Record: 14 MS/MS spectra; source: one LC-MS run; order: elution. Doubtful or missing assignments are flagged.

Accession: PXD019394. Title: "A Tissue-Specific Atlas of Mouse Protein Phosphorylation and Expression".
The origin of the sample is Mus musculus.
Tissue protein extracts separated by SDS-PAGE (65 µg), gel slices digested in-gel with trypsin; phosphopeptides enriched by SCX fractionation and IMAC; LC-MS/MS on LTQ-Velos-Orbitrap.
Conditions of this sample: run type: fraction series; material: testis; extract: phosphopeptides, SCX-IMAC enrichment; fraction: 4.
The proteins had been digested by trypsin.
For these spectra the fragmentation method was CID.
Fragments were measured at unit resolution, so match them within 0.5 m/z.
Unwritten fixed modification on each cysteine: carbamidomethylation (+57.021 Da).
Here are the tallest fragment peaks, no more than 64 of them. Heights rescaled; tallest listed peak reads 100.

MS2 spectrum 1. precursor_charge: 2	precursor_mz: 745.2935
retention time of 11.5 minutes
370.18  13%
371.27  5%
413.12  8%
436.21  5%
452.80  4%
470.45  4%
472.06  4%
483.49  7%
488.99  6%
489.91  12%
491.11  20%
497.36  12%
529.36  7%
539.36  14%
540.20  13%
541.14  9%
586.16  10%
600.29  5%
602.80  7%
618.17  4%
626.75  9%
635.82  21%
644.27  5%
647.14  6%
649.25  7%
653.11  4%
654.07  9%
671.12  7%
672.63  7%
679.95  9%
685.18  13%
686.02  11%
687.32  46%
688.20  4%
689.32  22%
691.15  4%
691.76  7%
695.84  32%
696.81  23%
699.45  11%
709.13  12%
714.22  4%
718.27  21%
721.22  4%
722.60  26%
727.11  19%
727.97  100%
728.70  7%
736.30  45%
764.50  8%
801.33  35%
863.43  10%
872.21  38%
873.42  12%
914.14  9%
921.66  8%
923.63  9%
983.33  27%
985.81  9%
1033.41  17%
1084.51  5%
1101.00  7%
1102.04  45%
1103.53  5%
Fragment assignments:
y6	714.22
y7 +S	801.33
y8 +A	872.21
y12++	644.27
b6	618.17
b7 +A	689.32
b9 +SS	863.43
y5-H3PO4	529.36
y9-NH3	983.33
y10-NH3	1084.51
b5-H2O	472.06
b6-H2O	600.29
b7-H2O	671.12
b11-H2O	1033.41
parent-H3PO4++	695.84
parent-H2O++	736.30
Candidate: DSGETQASSSTS[Phospho]PR
P(correct): 80%
Competing matches: DSGETQASSST[Phospho]SPR, probability 10%; DSGETQASSS[Phospho]TSPR, probability 5%
Too few site-determining ions to place the modification firmly.
Taxon: Mus musculus
Precursor neutral mass: 1488.572 Da

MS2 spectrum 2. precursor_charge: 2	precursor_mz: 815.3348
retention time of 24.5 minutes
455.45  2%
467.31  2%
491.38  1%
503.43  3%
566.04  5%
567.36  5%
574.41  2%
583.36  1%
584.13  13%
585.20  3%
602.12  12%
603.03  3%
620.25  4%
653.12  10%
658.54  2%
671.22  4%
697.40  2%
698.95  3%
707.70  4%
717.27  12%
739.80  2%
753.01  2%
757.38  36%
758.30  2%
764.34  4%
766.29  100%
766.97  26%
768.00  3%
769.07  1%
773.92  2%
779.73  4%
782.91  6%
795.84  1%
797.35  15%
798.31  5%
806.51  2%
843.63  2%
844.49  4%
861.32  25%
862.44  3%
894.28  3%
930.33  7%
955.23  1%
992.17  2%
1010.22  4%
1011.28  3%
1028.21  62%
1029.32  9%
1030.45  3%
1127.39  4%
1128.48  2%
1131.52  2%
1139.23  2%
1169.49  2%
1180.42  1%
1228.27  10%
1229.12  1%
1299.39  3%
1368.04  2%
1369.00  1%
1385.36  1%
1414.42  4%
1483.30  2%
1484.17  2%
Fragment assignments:
y5	620.25
y7 +GS	764.34
y8 +P	861.32
y9 +S[Phospho]	1028.21
y10 +V	1127.39
y11 +T	1228.27
y12 +A	1299.39
y13 +D	1414.42
y13++	707.70
b6	602.12
y9-H3PO4	930.33
b6-H2O	584.13
b7-H3PO4	671.22
b10-H2O	992.17
b12-H3PO4	1169.49
b14-H3PO4	1385.36
parent-H3PO4++	766.29
b6 iso1	603.03
y8 iso1	862.44
y10 iso1	1128.48
y11 iso1	1229.12
Candidate: SQDATVS[Phospho]PGSEQSEK
P(correct): 99%
Monoisotopic mass: 1628.6567 Da
Error: -1.0 ppm
Taxon: Mus musculus
Precursor neutral mass: 1628.655 Da

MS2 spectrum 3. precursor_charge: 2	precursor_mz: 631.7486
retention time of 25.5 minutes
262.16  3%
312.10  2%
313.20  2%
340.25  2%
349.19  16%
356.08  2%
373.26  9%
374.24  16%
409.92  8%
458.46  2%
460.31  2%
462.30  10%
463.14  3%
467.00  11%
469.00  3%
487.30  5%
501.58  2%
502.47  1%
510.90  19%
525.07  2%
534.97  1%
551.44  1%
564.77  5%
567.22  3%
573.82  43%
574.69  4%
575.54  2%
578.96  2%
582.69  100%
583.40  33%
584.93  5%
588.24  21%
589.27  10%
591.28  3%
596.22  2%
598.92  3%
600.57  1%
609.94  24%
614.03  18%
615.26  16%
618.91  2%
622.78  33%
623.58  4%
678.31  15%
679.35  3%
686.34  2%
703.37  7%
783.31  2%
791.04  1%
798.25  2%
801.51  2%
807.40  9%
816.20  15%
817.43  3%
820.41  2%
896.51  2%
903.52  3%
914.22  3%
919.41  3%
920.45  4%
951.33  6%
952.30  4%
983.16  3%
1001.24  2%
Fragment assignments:
y2 +SR	262.16
y3 +S	349.19
y4 +L	462.30
y5 +E	591.28
y6 +S	678.31
y7 +E	807.40
y11++	588.24
b3 +SGS[Phospho]	312.10
b9	914.22
y10-H3PO4++	510.90
b6-H3PO4	487.30
b6-H2O	567.22
b8-H3PO4	703.37
b8-H2O	783.31
b9-H3PO4	816.20
parent-H3PO4++	582.69
parent-H2O++	622.78
y4 iso1	463.14
y6 iso1	679.35
Candidate: SGS[Phospho]GSESELSSR
P(correct): 85%
Competing matches: S[Phospho]GSGSESELSSR, probability 10%
Too few site-determining ions to place the modification firmly.
Monoisotopic mass: 1261.4824 Da
Error: +0.2 ppm
Taxon: Mus musculus
Precursor neutral mass: 1261.483 Da

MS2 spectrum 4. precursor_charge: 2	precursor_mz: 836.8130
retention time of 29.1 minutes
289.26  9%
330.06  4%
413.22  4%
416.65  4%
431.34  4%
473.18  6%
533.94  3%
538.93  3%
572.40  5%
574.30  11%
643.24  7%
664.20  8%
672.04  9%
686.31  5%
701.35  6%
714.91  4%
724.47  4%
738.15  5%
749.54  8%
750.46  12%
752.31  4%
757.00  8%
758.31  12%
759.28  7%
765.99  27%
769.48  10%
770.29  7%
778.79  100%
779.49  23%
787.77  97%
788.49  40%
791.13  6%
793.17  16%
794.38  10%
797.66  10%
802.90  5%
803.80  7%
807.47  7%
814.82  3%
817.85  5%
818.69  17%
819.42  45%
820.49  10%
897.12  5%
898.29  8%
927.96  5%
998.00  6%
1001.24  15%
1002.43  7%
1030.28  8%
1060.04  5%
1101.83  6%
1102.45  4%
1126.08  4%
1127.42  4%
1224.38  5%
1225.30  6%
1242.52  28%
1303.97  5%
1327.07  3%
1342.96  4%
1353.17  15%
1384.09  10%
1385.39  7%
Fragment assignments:
y3 +GGR	289.26
y6 +TS[Phospho]D	672.04
y9 +DQD	1030.28
y11 +PD	1242.52
y12++ +E	686.31
y13++ +K	750.46
b5	643.24
b6 +D	758.31
b8 +QD	1001.24
b9 +T	1102.45
y5-H3PO4	473.18
y6-H3PO4	574.30
y8-H2O	897.12
y8-NH3	898.29
y10-H2O	1127.42
y11-H2O	1224.38
y11-NH3	1225.30
b3-H2O	413.22
parent-H3PO4++	787.77
b6 iso1	759.28
b8 iso1	1002.43
Candidate: [Acetyl]-MKEPDDQDTS[Phospho]DGGR
P(correct): 95%
Competing matches: [Acetyl]-MKEPDDQDT[Phospho]SDGGR, probability 5%
Too few site-determining ions to place the modification firmly.
Monoisotopic mass: 1671.6084 Da
Error: +1.8 ppm
Taxon: Mus musculus
Precursor neutral mass: 1671.611 Da

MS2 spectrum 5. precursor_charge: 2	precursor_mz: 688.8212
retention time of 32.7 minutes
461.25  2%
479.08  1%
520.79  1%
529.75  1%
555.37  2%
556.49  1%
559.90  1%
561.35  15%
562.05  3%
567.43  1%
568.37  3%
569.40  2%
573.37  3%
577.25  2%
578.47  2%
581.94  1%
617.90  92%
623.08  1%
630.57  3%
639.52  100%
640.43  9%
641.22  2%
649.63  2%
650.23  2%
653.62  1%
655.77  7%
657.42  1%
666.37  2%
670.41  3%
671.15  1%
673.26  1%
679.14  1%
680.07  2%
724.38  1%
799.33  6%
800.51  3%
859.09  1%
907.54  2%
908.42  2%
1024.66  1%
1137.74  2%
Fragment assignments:
y5	555.37
y11++	617.90
b6	568.37
b8-H3PO4	724.38
parent-H3PO4++	639.52
Candidate: AAPPACSS[Phospho]PVLAR
P(correct): 65%
Competing matches: AAPPACS[Phospho]SPVLAR, probability 5%
Too few site-determining ions to place the modification firmly.
Precursor neutral mass: 1375.628 Da

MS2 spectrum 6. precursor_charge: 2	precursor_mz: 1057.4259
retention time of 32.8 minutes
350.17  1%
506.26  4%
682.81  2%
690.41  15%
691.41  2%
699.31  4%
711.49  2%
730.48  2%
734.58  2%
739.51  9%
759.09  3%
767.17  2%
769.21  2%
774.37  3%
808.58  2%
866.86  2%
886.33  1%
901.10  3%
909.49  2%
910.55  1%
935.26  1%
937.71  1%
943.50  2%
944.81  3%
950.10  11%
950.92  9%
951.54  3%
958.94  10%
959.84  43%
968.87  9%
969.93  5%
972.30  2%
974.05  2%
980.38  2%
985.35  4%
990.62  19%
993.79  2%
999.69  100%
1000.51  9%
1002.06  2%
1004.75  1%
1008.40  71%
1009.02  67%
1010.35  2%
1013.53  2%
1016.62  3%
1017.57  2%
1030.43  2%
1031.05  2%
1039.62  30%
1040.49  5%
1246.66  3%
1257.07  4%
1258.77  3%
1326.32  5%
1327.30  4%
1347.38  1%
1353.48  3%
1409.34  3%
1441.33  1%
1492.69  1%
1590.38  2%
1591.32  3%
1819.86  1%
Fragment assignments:
y4	506.26
y6 +PS	690.41
y8 +RS[Phospho]	1013.53
y12++	739.51
b9	972.30
y12-H2O++	730.48
y16-H2O++	909.49
b12-H3PO4	1326.32
parent-H3PO4++	1008.40
y6 iso1	691.41
b12-H3PO4 iso1	1327.30
Candidate: [Gln->pyro-Glu]-QS[Phospho]PSSSPTHERS[Phospho]PSPSFR
P(correct): 30%
Competing matches: [Gln->pyro-Glu]-QSPSSS[Phospho]PTHERS[Phospho]PSPSFR, probability 25%; [Gln->pyro-Glu]-QS[Phospho]PSSSPTHERSPS[Phospho]PSFR, probability 10%; [Gln->pyro-Glu]-QSPS[Phospho]SSPTHERS[Phospho]PSPSFR, probability 10%
Too few site-determining ions to place the modification firmly.
Precursor neutral mass: 2112.837 Da

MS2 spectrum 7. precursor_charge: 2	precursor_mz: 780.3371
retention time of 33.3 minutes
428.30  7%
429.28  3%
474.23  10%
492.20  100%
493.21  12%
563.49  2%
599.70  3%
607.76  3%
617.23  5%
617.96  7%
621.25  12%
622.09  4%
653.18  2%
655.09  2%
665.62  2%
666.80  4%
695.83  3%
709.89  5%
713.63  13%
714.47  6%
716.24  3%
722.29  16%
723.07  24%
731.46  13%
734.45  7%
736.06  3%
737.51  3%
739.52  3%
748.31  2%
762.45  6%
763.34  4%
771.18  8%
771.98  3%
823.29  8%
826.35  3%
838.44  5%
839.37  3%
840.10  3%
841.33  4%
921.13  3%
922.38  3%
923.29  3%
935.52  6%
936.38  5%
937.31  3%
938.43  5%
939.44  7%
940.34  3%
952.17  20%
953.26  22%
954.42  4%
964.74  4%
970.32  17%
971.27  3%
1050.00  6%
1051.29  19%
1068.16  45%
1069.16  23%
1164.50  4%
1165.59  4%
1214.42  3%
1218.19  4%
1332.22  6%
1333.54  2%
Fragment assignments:
y4	492.20
y5 +E	621.25
y6 +L	734.45
b7	826.35
b8 +L	939.44
b9 +E	1068.16
y4-H2O	474.23
y6-H2O	716.24
b8-H3PO4	841.33
b8-NH3	922.38
b9-H3PO4	970.32
b9-NH3	1051.29
b11-H3PO4	1214.42
parent-H3PO4++	731.46
y4 iso1	493.21
y5 iso1	622.09
b8 iso1	940.34
b9-H3PO4 iso1	971.27
b9 iso1	1069.16
Candidate: NLNSS[Phospho]TELEPM[Oxidation]TK
P(correct): 75%
Competing matches: NLNS[Phospho]STELEPM[Oxidation]TK, probability 15%; NLNSST[Phospho]ELEPM[Oxidation]TK, probability 5%
Too few site-determining ions to place the modification firmly.
Taxon: Mus musculus
Precursor neutral mass: 1558.660 Da

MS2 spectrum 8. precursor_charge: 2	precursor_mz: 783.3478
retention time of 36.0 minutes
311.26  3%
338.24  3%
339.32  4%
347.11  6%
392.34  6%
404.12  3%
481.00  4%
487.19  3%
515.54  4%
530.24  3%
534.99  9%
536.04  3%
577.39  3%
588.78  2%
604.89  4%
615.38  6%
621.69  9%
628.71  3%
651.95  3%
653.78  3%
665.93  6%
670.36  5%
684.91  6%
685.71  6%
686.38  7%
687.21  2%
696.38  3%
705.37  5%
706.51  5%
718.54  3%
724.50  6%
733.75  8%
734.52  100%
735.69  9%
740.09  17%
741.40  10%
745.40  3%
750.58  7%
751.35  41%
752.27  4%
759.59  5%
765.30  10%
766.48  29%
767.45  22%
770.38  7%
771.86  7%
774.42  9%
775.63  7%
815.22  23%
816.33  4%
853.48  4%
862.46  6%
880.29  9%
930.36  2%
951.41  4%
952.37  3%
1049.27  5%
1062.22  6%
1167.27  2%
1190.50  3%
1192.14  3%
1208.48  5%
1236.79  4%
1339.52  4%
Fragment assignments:
y7	751.35
y8 +E	880.29
y9 +A	951.41
y11 +EQ	1208.48
y11++	604.89
y12 +M	1339.52
y12++	670.36
b4	487.19
b5 +Q	615.38
b6 +A	686.38
y8-H2O	862.46
y9-H3PO4	853.48
y11-H2O	1190.50
parent-H3PO4++	734.52
parent-H2O++	774.42
b6 iso1	687.21
y7 iso1	752.27
y9 iso1	952.37
Candidate: LIMEQAEPEGS[Phospho]PGK
P(correct): 99%
Monoisotopic mass: 1564.6844 Da
Error: -2.2 ppm
Taxon: Mus musculus
Precursor neutral mass: 1564.681 Da

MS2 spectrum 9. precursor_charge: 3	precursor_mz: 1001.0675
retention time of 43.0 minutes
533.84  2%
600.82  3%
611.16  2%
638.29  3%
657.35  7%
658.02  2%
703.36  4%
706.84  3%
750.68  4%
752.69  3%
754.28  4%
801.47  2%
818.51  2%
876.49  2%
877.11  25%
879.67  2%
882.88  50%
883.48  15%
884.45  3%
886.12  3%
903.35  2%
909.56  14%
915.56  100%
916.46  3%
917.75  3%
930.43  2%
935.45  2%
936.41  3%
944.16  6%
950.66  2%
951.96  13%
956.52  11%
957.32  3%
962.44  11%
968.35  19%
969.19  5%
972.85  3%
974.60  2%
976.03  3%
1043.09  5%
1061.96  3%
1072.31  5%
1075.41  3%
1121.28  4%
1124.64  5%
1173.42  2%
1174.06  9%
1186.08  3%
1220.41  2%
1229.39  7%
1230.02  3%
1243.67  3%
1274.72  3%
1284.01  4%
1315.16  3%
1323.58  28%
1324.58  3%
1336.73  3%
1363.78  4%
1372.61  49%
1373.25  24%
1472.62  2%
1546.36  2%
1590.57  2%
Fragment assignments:
y6	703.36
y9 +S[Phospho]SD	1072.31
y12++ +VLK	706.84
y19++	1173.42
y23++	1372.61
y23+++	915.56
b11	1373.25
y9-H3PO4	974.60
y19-H3PO4++	1124.64
y22-H2O+++	877.11
y23-H3PO4++	1323.58
y24-H2O+++	951.96
b14-H3PO4	1590.57
b16-H2O++	956.52
y22+++ or y23-H3PO4+++	882.88
Candidate: EQPGDEYS[Phospho]EEEESVLKS[Phospho]SDVEQTAR
P(correct): 40%
Competing matches: EQPGDEYS[Phospho]EEEESVLKSS[Phospho]DVEQTAR, probability 40%
Too few site-determining ions to place the modification firmly.
Taxon: Mus musculus
Precursor neutral mass: 3000.181 Da

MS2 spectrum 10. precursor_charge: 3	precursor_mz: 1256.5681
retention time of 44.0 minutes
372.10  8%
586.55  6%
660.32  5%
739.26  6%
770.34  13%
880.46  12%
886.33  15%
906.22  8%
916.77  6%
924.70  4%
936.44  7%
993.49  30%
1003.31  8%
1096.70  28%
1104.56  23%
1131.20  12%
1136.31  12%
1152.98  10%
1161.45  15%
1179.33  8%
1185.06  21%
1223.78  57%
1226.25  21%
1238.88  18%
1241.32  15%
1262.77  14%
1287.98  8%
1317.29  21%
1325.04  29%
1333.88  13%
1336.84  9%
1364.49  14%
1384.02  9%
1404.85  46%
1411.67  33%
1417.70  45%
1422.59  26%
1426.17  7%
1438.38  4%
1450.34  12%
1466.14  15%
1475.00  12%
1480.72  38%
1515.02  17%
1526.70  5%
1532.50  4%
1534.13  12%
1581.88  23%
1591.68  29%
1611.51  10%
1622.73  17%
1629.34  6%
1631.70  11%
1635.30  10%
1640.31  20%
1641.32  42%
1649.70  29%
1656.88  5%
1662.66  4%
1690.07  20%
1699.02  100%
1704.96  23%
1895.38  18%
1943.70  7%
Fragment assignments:
y3 +PQK	372.10
y5 +TI	586.55
y12	1161.45
y14++ +SA	660.32
y26++	1179.33
y27++ +S[Phospho]	1262.77
y31++	1515.02
b8	739.26
b9 +S[Phospho]	906.22
b13	1411.67
b23++	1152.98
b34++	1591.68
b36++ +TI	1699.02
y31-H3PO4++	1466.14
b16-H3PO4	1581.88
b16-NH3	1662.66
b30-H2O++	1417.70
b36-H3PO4++	1649.70
a14	1480.72
b10 or y10	1003.31
parent-H3PO4+++	1223.78
Candidate: AVGMPSPVS[Phospho]PKLS[Phospho]PGNSGSYSSGGSSASASGSSVTIPQK
P(correct): 15%
Competing matches: AVGMPSPVSPKLS[Phospho]PGNSGSYS[Phospho]SGGSSASASGSSVTIPQK, probability 10%; AVGMPSPVSPKLS[Phospho]PGNSGSYSS[Phospho]GGSSASASGSSVTIPQK, probability 5%; AVGMPSPVSPKLS[Phospho]PGNSGS[Phospho]YSSGGSSASASGSSVTIPQK, probability 5%
Too few site-determining ions to place the modification firmly.
Precursor neutral mass: 3766.682 Da

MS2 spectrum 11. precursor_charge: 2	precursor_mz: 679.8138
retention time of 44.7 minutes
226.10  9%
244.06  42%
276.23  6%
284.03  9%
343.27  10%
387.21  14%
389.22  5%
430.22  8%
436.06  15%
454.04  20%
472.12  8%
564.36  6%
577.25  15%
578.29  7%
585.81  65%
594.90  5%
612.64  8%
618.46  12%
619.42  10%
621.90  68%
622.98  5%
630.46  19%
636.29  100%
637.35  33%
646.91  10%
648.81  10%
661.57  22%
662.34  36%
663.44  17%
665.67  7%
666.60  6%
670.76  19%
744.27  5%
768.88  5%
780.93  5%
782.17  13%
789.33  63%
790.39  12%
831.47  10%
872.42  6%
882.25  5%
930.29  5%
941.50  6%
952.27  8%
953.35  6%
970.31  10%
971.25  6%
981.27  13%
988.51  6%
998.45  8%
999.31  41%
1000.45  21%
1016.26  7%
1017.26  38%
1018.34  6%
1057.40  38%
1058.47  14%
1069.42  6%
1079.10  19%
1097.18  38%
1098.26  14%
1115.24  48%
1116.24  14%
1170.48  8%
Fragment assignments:
y2 +PK	244.06
y3 +V	343.27
y4 +S	430.22
y5 +F	577.25
y7 +PD	789.33
y8 +T[Phospho]	970.31
y9 +S	1057.40
y10 +L	1170.48
y10++	585.81
b4	389.22
b7 +T[Phospho]PD	782.17
b9 +FS	1016.26
y2-H2O	226.10
y8-H3PO4	872.42
y8-H2O	952.27
b3-H2O	284.03
b5-H3PO4	472.12
b9-H2O	998.45
parent-H2O++	670.76
y5 iso1	578.29
y7 iso1	790.39
y8 iso1	971.25
y9 iso1	1058.47
Candidate: TSLST[Phospho]PDFSVPK
P(correct): 98%
Monoisotopic mass: 1357.6167 Da
Error: -2.7 ppm
Taxon: Mus musculus
Precursor neutral mass: 1357.613 Da

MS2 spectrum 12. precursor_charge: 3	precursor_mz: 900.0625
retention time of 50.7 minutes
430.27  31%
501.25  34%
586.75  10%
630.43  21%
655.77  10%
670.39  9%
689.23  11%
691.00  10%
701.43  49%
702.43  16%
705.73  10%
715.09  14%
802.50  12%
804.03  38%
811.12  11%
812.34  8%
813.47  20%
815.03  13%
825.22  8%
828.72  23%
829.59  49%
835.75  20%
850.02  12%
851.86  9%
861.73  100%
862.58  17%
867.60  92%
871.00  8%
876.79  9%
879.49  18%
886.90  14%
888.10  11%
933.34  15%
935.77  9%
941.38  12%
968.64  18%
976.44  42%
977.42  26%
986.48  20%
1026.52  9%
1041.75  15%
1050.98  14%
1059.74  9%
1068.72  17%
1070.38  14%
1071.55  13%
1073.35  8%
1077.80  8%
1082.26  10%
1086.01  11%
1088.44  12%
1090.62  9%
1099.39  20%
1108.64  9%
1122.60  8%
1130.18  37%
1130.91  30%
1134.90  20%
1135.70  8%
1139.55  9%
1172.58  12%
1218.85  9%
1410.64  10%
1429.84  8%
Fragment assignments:
y4	430.27
y5 +A	501.25
y6 +E	630.43
y7 +A	701.43
y8 +Q	829.59
y9 +F	976.44
y11 +PV	1172.58
y12++ +S[Phospho]	670.39
y15++ +SDS	815.03
y18++ +HGL	968.64
y21++ +PLI	1130.18
b10	1070.38
b16++	861.73
b17++ +F	935.77
b20++ +QAE	1099.39
b8-H3PO4	802.50
b11-H3PO4	1059.74
b11-H2O	1139.55
b14-H3PO4++	715.09
b20-H2O++	1090.62
b21-H3PO4++	1086.01
b22-H3PO4++ or b21++	1134.90
parent-H3PO4+++	867.60
y7 iso1	702.43
y9 iso1	977.42
Candidate: S[Phospho]NSAPLIHGLSDSS[Phospho]PVFQAEAPSAR
P(correct): 40%
Competing matches: SNS[Phospho]APLIHGLSDSS[Phospho]PVFQAEAPSAR, probability 30%; S[Phospho]NSAPLIHGLSDS[Phospho]SPVFQAEAPSAR, probability 5%; SNS[Phospho]APLIHGLSDS[Phospho]SPVFQAEAPSAR, probability 5%
Too few site-determining ions to place the modification firmly.
Taxon: Mus musculus
Precursor neutral mass: 2697.166 Da

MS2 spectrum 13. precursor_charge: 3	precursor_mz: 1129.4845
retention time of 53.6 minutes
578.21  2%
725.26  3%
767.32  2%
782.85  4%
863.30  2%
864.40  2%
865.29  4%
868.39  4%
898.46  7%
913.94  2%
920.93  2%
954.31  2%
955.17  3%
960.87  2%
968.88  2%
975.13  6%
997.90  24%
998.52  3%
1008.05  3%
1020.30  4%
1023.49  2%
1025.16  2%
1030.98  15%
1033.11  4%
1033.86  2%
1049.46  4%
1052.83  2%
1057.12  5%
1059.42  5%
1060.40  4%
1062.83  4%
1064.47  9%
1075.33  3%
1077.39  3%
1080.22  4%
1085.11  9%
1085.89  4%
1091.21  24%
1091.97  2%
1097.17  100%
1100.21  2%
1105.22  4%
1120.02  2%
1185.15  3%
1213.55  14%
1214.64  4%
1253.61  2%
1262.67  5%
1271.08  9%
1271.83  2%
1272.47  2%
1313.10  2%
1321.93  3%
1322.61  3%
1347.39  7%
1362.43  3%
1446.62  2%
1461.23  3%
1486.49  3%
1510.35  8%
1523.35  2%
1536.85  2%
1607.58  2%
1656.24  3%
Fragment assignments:
y8	868.39
y17++	898.46
y18++ +L	955.17
y22++	1185.15
y23++ +G	1213.55
y24++ +D	1271.08
y28++	1510.35
b5	578.21
b18++	998.52
y28-H3PO4++	1461.23
b8-H3PO4	863.30
b17-H3PO4++	920.93
b20-H3PO4++	1049.46
parent-H3PO4+++	1097.17
Candidate: VTS[Phospho]PIS[Phospho]TDGMAEELTMDGVTGEHPQIPNGSR
P(correct): 60%
Competing matches: VTS[Phospho]PIST[Phospho]DGMAEELTMDGVTGEHPQIPNGSR, probability 10%; VT[Phospho]S[Phospho]PISTDGMAEELTMDGVTGEHPQIPNGSR, probability 10%; VT[Phospho]SPIS[Phospho]TDGMAEELTMDGVTGEHPQIPNGSR, probability 5%
Too few site-determining ions to place the modification firmly.
Taxon: Mus musculus
Precursor neutral mass: 3385.432 Da

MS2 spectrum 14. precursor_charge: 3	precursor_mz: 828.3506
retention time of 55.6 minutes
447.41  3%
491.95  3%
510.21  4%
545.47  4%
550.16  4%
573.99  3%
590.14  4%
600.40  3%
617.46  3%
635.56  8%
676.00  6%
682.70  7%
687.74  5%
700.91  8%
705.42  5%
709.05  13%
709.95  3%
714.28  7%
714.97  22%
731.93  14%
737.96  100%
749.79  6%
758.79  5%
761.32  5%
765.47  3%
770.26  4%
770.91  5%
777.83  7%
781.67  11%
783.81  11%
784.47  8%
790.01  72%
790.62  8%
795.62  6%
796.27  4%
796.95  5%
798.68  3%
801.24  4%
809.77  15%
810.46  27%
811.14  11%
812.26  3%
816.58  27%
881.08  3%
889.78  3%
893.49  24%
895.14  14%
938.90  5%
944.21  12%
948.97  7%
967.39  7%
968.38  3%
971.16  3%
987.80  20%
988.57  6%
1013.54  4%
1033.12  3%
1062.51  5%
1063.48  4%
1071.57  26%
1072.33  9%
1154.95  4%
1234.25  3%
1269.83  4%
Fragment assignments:
y7	705.42
y9 +FD	967.39
y15++	809.77
y16++ +S[Phospho]	893.49
y20++	1071.57
y20+++	714.97
y21++ +S[Phospho]	1154.95
b5	510.21
b14++	758.79
y17-H3PO4++	895.14
y21-H3PO4+++	737.96
b15-H3PO4++	783.81
b19-H3PO4++	1013.54
y17++ or b9-H2O	944.21
y18++ or b18-H2O++	987.80
y9 iso1	968.38
Candidate: SSS[Phospho]PASTS[Phospho]PPRGLMFDDVMAAAK
P(correct): 80%
Competing matches: S[Phospho]SSPASTS[Phospho]PPRGLMFDDVMAAAK, probability 10%; SS[Phospho]SPASTS[Phospho]PPRGLMFDDVMAAAK, probability 5%
Too few site-determining ions to place the modification firmly.
Taxon: Mus musculus
Precursor neutral mass: 2482.030 Da